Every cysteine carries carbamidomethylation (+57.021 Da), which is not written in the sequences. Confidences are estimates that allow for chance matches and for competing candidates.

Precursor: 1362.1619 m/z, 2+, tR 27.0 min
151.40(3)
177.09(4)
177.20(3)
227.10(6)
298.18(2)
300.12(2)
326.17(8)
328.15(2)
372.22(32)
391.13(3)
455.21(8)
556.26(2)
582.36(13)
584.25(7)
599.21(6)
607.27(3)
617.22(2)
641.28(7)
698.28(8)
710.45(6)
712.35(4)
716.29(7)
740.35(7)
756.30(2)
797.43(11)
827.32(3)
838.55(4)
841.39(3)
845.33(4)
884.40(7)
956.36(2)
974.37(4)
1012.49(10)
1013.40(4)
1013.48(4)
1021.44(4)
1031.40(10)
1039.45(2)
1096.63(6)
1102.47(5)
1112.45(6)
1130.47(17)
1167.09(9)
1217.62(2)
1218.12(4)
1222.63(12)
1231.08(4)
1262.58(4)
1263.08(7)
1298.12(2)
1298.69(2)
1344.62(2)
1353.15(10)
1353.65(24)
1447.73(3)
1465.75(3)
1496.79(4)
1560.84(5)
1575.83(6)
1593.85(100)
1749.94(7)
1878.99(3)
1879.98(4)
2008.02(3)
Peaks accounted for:
- 372.22: y4
- 582.36: y6
- 710.45: y7
- 838.55: y8
- 1096.63: y10
- 1298.69: y12
- 1496.79: y14
- 1593.85: y15
- 797.43: y15++
- 1749.94: y17
- 1878.99: y18
- 2008.02: y19
- 1167.09: y22++
- 1217.62: y23++
- 391.13: b3
- 617.22: b5
- 716.29: b6
- 845.33: b7
- 974.37: b8
- 1031.40: b9
- 1130.47: b10
- 1575.83: y15-H2O
- 599.21: b5-H2O
- 698.28: b6-H2O
- 827.32: b7-H2O
- 956.36: b8-H2O
- 1112.45: b10-H2O
- 1102.47: a10
- 1353.15: prec-H2O++
- 1353.65: prec-NH3++
- 227.10: int PE
- 326.17: int PEV
- 328.15: int TPE
- 455.21: int PEVE
- 584.25: int PEVEE
- 641.28: int PEVEEG
- 1218.12: y23++ M+1
- 1879.98: y18 M+1
Top candidate: ECTPEVEEGVPPTSDEEKKPIPGAK, 99%
Theoretical neutral mass: 2722.3007 Da; Cleavages seen: 15 of 24; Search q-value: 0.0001

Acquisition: Sampled organism(s): Homo sapiens. Conditions of this sample: material: right atrium biopsy; clinical group: mitral valve regurgitation; fraction: 7. Enzymatic digestion was performed using trypsin. The instrument in this experiment was Q Exactive; ions were fragmented by HCD.